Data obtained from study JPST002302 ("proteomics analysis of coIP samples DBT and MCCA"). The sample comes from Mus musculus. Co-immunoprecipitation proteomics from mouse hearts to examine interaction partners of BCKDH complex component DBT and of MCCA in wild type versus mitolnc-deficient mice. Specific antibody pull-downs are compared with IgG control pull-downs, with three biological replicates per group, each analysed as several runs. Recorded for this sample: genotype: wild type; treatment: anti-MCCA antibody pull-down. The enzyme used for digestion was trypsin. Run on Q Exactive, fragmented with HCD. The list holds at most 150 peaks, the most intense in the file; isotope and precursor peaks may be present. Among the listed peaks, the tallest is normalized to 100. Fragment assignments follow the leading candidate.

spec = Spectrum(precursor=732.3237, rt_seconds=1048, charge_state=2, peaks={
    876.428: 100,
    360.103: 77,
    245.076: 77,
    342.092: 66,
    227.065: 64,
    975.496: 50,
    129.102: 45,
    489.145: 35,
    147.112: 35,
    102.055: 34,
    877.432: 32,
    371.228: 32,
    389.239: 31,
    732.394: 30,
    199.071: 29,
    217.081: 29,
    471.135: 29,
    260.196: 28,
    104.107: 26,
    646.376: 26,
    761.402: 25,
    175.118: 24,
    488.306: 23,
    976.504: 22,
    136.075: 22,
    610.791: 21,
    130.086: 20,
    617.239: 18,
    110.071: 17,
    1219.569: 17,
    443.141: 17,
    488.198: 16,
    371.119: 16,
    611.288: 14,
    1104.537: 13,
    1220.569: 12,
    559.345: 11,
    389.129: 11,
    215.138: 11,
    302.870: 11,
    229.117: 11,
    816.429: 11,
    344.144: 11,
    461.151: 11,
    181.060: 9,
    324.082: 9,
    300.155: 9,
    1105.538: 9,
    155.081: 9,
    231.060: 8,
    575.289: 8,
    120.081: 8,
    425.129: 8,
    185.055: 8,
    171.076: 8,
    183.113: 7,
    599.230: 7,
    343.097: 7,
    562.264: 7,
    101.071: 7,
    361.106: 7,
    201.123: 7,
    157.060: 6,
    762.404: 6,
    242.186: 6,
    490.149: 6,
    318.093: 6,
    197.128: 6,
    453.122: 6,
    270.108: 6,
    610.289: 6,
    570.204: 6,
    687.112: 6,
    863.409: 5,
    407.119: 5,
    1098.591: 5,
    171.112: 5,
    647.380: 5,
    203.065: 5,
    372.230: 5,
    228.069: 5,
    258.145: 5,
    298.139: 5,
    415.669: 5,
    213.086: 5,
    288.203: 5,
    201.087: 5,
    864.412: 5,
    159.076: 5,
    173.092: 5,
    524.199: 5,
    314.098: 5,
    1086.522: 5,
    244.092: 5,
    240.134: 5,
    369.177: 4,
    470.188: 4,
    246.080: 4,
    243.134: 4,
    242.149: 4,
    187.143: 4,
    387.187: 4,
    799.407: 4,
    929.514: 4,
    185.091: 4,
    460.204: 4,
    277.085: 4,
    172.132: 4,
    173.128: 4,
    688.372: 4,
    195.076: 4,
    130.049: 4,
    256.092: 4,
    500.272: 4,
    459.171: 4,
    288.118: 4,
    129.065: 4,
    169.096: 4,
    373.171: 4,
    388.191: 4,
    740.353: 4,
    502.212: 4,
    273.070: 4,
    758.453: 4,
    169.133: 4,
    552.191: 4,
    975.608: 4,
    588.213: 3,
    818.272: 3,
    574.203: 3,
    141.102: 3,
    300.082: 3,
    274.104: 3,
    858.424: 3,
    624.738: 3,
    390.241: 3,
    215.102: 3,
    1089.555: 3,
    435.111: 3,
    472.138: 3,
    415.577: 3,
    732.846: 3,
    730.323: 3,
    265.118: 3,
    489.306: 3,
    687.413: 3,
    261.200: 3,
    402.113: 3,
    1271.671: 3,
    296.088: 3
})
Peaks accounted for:
m/z 876.428: y8
m/z 360.103: b3
m/z 245.076: b2
m/z 342.092: b3-H2O
m/z 227.065: b2-H2O
m/z 975.496: y9
m/z 129.102: y1-H2O
m/z 489.145: b4
m/z 147.112: y1
m/z 102.055: a1
m/z 877.432: y8 M+1
m/z 371.228: y3-H2O
m/z 389.239: y3
m/z 217.081: a2
m/z 471.135: b4-H2O
m/z 260.196: y2
m/z 646.376: y6
m/z 761.402: y7
m/z 488.306: y4
m/z 976.504: y9 M+1
m/z 130.086: y1-NH3
m/z 1219.569: y11
m/z 1104.537: y10
m/z 1220.569: y11 M+1
m/z 559.345: y5
m/z 389.129: int. DDSA
m/z 215.138: int. EL-CO
m/z 229.117: int. EV
m/z 344.144: int. DEV
m/z 461.151: a4
m/z 300.155: int. AVE
m/z 1105.538: y10 M+1
m/z 231.060: int. DD
m/z 185.055: int. DS-H2O
m/z 343.097: b3-H2O M+1
m/z 361.106: b3 M+1
m/z 201.123: int. EV-CO
m/z 762.404: y7 M+1
m/z 242.186: y2-H2O
m/z 490.149: b4 M+1
m/z 318.093: int. DDS
m/z 610.289: y11^2+
m/z 570.204: b5-H2O
m/z 171.112: int. AV
m/z 647.380: y6 M+1
m/z 203.065: int. DS
m/z 372.230: y3-H2O M+1
m/z 228.069: b2-H2O M+1
m/z 258.145: int. SAV
m/z 159.076: int. SA
m/z 1086.522: y10-H2O
m/z 240.134: int. SAV-H2O
m/z 246.080: b2 M+1
m/z 243.134: int. EL
m/z 387.187: int. SAVE
m/z 130.049: b1
m/z 256.092: int. DSA-H2O
m/z 459.171: int. DDEV
m/z 373.171: int. DSAV
m/z 588.213: b5
m/z 818.272: b7
m/z 300.082: int. DDS-H2O
m/z 274.104: int. DSA
m/z 858.424: y8-H2O
m/z 390.241: y3 M+1
m/z 215.102: int. VD
m/z 472.138: b4-H2O M+1
m/z 489.306: y4 M+1
m/z 261.200: y2 M+1
Candidate sequences: {"(ac)-SDDEVDDSAVELK": "75%"}
Measured neutral mass: 1462.633 Da